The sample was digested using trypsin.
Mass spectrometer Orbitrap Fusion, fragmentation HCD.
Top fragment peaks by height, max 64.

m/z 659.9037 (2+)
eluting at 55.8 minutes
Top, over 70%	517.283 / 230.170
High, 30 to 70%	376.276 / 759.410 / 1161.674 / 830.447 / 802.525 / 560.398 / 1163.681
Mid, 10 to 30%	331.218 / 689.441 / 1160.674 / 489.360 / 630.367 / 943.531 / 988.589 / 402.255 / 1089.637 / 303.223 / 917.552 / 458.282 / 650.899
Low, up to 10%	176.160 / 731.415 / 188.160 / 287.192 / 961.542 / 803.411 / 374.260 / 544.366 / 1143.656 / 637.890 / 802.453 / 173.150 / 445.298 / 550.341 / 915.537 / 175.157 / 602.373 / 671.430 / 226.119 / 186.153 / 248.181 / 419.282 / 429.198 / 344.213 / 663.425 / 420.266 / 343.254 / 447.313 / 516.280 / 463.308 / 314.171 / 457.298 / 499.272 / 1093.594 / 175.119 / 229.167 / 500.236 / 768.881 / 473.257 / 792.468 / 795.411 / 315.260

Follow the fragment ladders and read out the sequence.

The precursor m/z of 659.9037 at charge 2+ translates to a neutral mass of 1317.793 Da.

y series, C-terminal residue first, counted from water plus a proton (19.018):
y1 376.276: +357.258 = K(+229.16)
y2 489.360: +113.084 = L/I
y3 560.398: +71.038 = A
y4 689.441: +129.043 = E
y5 802.525: +113.084 = L/I
y6 917.552: +115.027 = D
y7 988.589: +71.037 = A
Taking the last y ion from MH+ leaves 330.21 = T with the terminal +229.16

b series, read from the N-terminus, beginning at a proton (1.007):
b1 331.218: +330.211 = T with the terminal +229.16
b2 402.255: +71.037 = A
b3 517.283: +115.028 = D
b4 630.367: +113.084 = L/I
b5 759.410: +129.043 = E
b6 830.447: +71.037 = A
b7 943.531: +113.084 = L/I
Gap between the last b ion and the whole peptide (MH+, less water): 357.26 = K(+229.16)

(tmt)-TADIEALK(tmt) matches; calculated mass 1317.791 Da. These steps cannot tell L from I.

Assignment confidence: confident
Annotation: 376.276 is y1; 489.360 is y2; 560.398 is y3; 689.441 is y4; 802.525 is y5; 917.552 is y6; 988.589 is y7; 331.218 is b1; 402.255 is b2; 517.283 is b3; 630.367 is b4; 759.410 is b5; 830.447 is b6; 943.531 is b7; 671.430 is y4-H2O; 499.272 is b3-H2O; 303.223 is a1; 374.260 is a2; 602.373 is a4; 731.415 is a5; 802.453 is a6; 915.537 is a7; 650.899 is precursor-H2O++; 314.171 is IEA internal; 429.198 is ADIE internal; 230.170 is intact tag